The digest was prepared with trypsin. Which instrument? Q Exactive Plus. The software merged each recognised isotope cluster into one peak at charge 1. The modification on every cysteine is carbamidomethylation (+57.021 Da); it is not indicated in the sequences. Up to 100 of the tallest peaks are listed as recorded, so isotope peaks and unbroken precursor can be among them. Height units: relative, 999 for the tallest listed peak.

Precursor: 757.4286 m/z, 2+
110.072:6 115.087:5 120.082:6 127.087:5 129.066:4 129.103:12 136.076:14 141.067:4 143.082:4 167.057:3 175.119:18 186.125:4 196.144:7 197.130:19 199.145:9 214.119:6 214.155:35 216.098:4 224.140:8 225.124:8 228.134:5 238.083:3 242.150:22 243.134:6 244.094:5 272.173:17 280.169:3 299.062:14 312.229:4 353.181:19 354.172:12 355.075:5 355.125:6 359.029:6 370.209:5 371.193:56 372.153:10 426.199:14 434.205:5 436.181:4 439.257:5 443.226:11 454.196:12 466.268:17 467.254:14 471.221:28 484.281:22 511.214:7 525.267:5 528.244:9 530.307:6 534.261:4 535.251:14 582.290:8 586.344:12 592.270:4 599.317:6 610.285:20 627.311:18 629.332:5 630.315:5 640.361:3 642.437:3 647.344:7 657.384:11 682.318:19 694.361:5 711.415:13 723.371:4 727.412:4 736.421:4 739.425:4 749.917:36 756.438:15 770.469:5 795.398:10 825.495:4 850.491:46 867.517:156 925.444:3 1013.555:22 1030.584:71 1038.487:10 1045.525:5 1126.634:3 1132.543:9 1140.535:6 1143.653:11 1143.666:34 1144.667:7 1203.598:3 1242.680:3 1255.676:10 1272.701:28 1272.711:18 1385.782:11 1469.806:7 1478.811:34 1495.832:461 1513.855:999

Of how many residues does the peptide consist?
A total of 13 residues.

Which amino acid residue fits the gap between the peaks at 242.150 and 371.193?
The gap comes to 129.043. The residue that fits is glutamate (E), residue mass 129.043.

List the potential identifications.
QIEIYPIAGTRPR (99%)

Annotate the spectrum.
1513.855 precursor, 867.517 y8, 1030.584 y9, 371.193 b3, 850.491 y8-NH3, 214.155 a2, 1143.666 y10, 1272.701 y11, 242.150 b2, 484.281 b4, 1013.555 y9-NH3, 353.181 b3-H2O, 175.119 y1, 272.173 y2, 466.268 b4-H2O, 136.076 immonium Y, 467.254 b4-NH3, 586.344 y5, 354.172 b3-NH3, 1385.782 y12, 657.384 y6, 1255.676 y11-NH3, 225.124 b2-NH3, 224.140 b2-H2O, 1144.667 y10 M+1, 647.344 b5, 629.332 b5-H2O, 630.315 b5-NH3, 770.469 y7, 640.361 y6-NH3, 1242.680 b11, 1126.634 y10-NH3

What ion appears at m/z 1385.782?
m/z: 1385.782 | Ion: y12 | Description: the last 12 residues (IEIYPIAGTRPR), charge 1+

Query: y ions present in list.
y1, y2, y5, y6, y7, y8, y9, y10, y11 and y12.